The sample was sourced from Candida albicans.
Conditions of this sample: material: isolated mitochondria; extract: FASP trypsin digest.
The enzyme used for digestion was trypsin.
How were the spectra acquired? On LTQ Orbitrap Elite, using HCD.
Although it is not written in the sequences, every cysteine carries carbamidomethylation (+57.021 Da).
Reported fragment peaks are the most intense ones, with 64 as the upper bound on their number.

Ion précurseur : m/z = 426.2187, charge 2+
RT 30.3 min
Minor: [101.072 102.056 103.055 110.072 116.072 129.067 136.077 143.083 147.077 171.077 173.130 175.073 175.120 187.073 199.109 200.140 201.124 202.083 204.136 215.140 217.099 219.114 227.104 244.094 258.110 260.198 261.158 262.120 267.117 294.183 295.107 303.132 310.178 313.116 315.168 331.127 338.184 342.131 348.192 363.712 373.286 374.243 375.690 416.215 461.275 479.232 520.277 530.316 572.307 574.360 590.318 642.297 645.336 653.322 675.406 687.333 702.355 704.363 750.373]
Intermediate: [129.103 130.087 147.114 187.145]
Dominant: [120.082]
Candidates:
* FNESNLK | 99%
Mods: none; Cleavages seen: 6 of 6; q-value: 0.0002; Protein's organism: Candida albicans; Order not shown by the fragments: none
Peak labels: 102.056 -> Imm-E, 120.082 -> Imm-F, 129.103 -> y1-H2O, 130.087 -> y1-NH3, 147.114 -> y1, 202.083 -> internal SN, 244.094 -> internal NE, 260.198 -> y2, 262.120 -> b2, 313.116 -> internal NES-H2O, 315.168 -> internal SNL, 331.127 -> internal NES, 374.243 -> y3, 461.275 -> y4, 572.307 -> y5-H2O, 590.318 -> y5, 687.333 -> y6-NH3, 704.363 -> y6